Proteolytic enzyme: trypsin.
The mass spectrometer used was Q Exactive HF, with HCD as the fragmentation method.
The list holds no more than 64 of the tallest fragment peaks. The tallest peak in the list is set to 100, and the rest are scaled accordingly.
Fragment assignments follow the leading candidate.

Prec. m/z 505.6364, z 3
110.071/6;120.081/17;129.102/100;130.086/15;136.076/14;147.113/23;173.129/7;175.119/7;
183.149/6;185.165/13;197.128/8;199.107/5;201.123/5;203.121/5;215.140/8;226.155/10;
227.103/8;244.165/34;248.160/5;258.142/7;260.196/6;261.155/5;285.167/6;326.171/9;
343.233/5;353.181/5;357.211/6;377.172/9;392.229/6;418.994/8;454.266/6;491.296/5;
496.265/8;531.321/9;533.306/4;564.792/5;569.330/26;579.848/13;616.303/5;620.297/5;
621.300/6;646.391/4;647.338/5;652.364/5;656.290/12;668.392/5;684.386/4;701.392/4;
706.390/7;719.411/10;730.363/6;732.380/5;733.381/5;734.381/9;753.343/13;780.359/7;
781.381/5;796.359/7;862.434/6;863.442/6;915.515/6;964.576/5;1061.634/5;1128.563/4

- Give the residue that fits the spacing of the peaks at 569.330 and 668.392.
  The gap equals 99.062 and corresponds to valine (V), which has a residue mass of 99.068.

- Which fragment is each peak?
  147.113: y1 +K
244.165: y2 +P
343.233: y3 +V
569.330: y5 +PE
285.167: y5++
668.392: y6 +V
964.576: y9 +PAK
1061.634: y10 +P
531.321: y10++
579.848: y11++ +P
357.211: b3 +KVE
454.266: b4 +P
719.411: b7 +PPA
129.102: y1-H2O
130.086: y1-NH3
226.155: y2-H2O
533.306: b5-H2O
701.392: b7-H2O
326.171: internal-VEP
491.296: internal-PPPAK

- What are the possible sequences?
  KVEPPPAKVPEVPK
Certainty: very strong, 99%

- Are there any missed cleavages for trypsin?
  2; cleavage was missed after K1 and K8.

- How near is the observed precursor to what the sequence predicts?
  The deviation from the calculated m/z of 505.6362 is +0.4 ppm.